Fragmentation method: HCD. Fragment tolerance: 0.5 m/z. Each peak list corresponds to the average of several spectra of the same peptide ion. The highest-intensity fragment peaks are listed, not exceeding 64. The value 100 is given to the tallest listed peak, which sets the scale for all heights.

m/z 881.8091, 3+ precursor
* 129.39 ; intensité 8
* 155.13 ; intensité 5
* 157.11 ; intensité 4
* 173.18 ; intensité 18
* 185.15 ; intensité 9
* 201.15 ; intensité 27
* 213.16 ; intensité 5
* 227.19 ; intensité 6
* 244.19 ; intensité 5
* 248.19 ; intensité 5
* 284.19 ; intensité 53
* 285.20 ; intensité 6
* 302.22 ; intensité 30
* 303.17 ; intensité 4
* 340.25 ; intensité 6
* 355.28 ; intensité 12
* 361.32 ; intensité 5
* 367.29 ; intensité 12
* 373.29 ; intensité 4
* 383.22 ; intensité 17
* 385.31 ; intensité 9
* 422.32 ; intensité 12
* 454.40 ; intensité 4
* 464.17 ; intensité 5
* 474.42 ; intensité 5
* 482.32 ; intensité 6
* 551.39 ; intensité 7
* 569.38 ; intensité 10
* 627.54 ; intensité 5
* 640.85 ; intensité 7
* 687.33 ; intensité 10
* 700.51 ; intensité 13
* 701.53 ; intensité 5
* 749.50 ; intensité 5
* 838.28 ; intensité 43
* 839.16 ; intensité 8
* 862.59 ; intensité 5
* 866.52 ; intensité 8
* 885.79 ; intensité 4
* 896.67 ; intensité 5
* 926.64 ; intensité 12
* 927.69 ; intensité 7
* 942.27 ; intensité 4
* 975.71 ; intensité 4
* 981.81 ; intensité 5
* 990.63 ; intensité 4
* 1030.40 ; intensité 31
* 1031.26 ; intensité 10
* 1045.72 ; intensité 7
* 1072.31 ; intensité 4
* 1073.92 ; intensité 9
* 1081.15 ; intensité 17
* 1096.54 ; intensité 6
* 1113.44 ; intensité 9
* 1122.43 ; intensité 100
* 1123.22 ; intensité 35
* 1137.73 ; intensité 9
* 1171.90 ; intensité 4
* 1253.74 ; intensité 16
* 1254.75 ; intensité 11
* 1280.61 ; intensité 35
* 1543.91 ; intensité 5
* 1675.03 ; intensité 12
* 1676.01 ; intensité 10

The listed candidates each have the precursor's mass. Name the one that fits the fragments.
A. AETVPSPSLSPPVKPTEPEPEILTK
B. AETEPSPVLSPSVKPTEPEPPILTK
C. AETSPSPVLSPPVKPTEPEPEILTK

AETVPSPSLSPPVKPTEPEPEILTK, option A. Matched b and y ions by option: 17 for A, 6 for B and 13 for C.

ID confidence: 99%
Peak assignments: 248.19 [y2]; 361.32 [y3]; 474.42 [y4]; 700.51 [y6]; 926.64 [y8]; 1253.74 [y11]; 627.54 [y11^2]; 1675.03 [y15]; 838.28 [y15^2]; 981.81 [y18^2]; 1030.40 [y19^2]; 1073.92 [y20^2]; 1122.43 [y21^2]; 1171.90 [y22^2]; 201.15 [b2]; 302.22 [b3]; 385.31 [b8^2]; 1113.44 [y21-H2O^2]; 284.19 [b3-H2O]; 383.22 [b4-H2O]; 173.18 [a2]; 373.29 [a4]; 701.53 [y6+i]; 927.69 [y8+i]; 1254.75 [y11+i]; 1676.01 [y15+i]